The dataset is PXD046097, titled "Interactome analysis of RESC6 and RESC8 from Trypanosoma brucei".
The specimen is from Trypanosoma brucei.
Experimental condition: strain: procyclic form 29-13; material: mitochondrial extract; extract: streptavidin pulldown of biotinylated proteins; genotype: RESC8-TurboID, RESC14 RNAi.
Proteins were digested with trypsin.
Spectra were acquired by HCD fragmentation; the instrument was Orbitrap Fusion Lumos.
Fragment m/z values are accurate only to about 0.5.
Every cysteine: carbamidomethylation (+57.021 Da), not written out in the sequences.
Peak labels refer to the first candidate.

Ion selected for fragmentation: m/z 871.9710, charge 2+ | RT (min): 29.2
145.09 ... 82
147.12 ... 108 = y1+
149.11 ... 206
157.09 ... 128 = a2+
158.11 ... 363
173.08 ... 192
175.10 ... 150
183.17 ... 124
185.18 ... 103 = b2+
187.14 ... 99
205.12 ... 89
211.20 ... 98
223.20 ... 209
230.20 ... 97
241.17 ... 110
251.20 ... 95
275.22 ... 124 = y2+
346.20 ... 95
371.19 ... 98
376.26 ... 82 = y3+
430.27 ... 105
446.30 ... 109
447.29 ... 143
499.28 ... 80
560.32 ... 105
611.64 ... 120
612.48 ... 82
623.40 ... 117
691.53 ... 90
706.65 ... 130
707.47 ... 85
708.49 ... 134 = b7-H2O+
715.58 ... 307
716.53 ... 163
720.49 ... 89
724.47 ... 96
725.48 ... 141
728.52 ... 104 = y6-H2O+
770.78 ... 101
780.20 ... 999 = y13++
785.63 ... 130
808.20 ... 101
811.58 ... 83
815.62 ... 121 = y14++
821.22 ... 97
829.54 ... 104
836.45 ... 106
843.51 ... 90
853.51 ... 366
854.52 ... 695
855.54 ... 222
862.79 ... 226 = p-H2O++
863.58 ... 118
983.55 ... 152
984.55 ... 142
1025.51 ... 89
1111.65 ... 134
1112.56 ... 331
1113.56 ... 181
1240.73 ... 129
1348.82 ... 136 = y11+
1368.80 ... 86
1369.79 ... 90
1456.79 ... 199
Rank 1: LAPITDDDRQELTKK - secure, 99%
Chemical formula: C74H127N21O27; Monoisotopic mass: 1741.9210 Da; Cleavages seen: 6 of 14; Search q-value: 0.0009; Measured neutral mass: 1741.927 Da; Residues the ladder does not order: P3-I4, T5-L12